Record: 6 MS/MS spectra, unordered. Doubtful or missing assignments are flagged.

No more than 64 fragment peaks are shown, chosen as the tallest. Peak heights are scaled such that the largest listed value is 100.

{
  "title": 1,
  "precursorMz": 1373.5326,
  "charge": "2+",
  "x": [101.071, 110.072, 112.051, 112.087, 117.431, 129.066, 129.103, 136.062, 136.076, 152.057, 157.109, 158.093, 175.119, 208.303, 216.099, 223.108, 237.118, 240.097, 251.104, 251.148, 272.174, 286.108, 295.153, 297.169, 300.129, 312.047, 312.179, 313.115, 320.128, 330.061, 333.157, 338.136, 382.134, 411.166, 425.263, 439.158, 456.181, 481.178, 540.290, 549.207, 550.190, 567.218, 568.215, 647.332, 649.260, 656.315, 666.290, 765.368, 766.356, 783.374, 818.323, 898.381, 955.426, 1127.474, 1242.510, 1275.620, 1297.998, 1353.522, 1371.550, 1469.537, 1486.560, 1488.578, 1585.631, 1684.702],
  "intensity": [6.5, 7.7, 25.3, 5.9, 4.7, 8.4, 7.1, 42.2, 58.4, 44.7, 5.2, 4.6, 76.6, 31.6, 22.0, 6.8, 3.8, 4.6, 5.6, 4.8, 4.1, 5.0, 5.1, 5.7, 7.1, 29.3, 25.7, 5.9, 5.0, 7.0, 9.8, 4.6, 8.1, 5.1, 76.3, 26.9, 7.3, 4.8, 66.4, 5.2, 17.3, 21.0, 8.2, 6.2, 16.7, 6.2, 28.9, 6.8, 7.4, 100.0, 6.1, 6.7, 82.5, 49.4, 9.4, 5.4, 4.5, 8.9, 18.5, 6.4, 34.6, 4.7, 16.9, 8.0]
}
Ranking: not identified

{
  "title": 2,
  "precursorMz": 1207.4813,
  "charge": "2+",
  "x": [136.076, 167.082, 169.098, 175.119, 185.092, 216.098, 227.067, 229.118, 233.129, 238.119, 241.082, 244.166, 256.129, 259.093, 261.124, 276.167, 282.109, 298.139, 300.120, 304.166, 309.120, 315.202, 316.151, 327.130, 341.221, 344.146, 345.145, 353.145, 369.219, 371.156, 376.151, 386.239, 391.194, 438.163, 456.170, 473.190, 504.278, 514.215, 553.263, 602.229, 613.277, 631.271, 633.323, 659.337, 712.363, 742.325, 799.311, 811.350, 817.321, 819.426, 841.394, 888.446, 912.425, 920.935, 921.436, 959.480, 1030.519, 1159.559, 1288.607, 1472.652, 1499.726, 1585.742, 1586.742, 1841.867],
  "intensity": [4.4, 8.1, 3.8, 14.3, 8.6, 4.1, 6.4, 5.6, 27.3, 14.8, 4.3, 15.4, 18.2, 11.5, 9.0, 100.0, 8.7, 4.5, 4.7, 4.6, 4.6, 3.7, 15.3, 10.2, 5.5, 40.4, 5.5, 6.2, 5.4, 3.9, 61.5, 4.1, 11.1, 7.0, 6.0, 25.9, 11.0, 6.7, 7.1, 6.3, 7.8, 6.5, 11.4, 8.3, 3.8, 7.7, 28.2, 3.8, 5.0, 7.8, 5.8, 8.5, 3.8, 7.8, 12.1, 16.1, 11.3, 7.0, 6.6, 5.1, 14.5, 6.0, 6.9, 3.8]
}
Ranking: not identified

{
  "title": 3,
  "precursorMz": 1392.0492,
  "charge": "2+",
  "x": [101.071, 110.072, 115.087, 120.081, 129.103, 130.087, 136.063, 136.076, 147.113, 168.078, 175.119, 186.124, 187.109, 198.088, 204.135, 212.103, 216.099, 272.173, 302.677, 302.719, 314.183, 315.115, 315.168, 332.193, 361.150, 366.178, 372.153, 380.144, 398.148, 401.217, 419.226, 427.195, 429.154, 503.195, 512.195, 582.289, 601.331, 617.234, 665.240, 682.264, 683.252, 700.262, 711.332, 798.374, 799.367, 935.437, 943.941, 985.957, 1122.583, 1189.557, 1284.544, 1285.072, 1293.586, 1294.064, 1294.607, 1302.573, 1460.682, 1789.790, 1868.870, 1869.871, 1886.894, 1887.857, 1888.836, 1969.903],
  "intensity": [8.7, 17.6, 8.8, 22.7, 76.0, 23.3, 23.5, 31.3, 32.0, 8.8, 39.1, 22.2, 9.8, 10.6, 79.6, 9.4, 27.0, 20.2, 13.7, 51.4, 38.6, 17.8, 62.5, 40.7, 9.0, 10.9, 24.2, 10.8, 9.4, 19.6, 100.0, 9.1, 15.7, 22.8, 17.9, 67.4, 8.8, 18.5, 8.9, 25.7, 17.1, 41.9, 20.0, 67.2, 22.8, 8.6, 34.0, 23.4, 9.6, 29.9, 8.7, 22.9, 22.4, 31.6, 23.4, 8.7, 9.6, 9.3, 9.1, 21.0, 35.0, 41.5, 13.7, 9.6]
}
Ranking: unidentified

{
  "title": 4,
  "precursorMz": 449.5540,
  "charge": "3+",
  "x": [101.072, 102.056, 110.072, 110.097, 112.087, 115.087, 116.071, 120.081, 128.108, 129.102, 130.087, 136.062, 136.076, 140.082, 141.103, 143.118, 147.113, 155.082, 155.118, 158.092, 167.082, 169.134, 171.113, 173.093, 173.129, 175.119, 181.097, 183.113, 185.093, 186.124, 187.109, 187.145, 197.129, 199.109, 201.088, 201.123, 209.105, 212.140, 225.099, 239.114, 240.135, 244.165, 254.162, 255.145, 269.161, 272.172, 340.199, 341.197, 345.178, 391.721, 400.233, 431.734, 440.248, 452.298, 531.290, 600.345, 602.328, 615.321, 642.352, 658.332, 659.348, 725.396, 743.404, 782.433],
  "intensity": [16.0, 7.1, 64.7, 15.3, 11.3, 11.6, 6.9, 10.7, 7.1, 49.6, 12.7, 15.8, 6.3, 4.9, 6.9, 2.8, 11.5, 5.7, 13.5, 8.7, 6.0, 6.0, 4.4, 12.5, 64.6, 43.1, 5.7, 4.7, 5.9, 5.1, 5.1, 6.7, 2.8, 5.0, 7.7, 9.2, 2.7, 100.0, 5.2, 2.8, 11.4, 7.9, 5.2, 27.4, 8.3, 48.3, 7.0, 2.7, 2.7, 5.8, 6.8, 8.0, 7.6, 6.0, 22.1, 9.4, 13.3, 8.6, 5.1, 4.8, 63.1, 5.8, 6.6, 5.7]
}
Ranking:
- TVPAHTLTSS[Phospho]PR: 40%
- TVPAHTLT[Phospho]SSPR: 35%
- TVPAHTLTS[Phospho]SPR: 10%
- TVPAHT[Phospho]LTSSPR: 5%
These differ only in where the modification sits.
Peak assignments for the leading candidate:
110.072: imm(H)
112.087: imm(R-NH3)
158.092: y1-NH3
173.129: a2
175.119: y1
183.113: b2-H2O
201.123: b2
254.162: y2-H2O
255.145: y2-NH3
272.172: y2
341.197: y3-H3PO4
642.352: y6-H3PO4
743.404: y7-H3PO4

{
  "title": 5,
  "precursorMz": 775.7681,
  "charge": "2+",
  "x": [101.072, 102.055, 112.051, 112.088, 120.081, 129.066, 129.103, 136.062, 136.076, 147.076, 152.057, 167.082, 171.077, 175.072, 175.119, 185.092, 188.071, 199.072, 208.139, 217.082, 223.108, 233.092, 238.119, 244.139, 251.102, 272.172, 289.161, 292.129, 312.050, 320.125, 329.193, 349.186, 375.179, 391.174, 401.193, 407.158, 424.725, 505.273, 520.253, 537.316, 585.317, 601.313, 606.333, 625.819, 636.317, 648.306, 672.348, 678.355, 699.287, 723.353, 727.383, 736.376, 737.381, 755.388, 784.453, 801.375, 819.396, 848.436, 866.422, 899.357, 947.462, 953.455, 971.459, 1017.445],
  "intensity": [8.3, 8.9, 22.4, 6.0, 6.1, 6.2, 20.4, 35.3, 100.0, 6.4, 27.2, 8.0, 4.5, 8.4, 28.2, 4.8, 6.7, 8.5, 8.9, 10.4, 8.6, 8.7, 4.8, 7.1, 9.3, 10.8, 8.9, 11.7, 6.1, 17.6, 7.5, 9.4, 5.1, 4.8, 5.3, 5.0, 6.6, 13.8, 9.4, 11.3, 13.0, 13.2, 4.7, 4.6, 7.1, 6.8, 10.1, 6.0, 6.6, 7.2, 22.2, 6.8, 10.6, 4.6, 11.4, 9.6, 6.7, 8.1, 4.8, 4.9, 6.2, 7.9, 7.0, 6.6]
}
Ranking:
- SSYS[Phospho]EM[Oxidation]SPLMS[Phospho]R: 55%
- SSYSEM[Oxidation]S[Phospho]PLMS[Phospho]R: 20%
- S[Phospho]SYSEM[Oxidation]SPLMS[Phospho]R: 10%
- SS[Phospho]YSEM[Oxidation]SPLMS[Phospho]R: 10%
These differ only in where the modification sits.
Peak assignments for the leading candidate:
102.055: imm(E)
112.088: imm(R-NH3)
136.076: imm(Y)
147.076: a2
175.072: b2
175.119: y1
244.139: y2-H3PO4
320.125: b3-H2O
375.179: y3-H3PO4
407.158: b4-H3PO4
585.317: y5-H3PO4
672.348: y6-H3PO4
819.396: y7-H3PO4
899.357: y7-H2O

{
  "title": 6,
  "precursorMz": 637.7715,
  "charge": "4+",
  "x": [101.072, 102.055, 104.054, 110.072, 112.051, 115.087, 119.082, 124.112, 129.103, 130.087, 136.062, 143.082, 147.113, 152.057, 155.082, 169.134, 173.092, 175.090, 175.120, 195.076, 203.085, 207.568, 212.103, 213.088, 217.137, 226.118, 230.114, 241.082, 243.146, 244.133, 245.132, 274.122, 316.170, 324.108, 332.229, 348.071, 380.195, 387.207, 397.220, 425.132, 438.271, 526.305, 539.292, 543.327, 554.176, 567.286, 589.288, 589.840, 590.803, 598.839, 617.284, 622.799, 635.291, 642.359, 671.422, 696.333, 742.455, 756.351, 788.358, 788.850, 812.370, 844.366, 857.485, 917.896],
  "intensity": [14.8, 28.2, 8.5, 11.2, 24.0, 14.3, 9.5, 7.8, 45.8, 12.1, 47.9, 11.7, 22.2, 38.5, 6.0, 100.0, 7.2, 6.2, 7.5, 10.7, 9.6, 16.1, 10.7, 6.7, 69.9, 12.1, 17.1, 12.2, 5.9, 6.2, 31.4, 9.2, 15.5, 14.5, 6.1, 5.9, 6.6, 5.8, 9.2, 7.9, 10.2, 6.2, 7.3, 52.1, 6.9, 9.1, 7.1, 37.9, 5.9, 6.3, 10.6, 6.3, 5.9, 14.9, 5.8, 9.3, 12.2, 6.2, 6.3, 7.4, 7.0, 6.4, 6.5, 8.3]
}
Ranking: no peptide assigned

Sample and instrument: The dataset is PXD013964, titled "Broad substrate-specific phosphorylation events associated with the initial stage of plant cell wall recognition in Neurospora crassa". Source organism: Neurospora crassa. What were the spectra measured on? Q Exactive.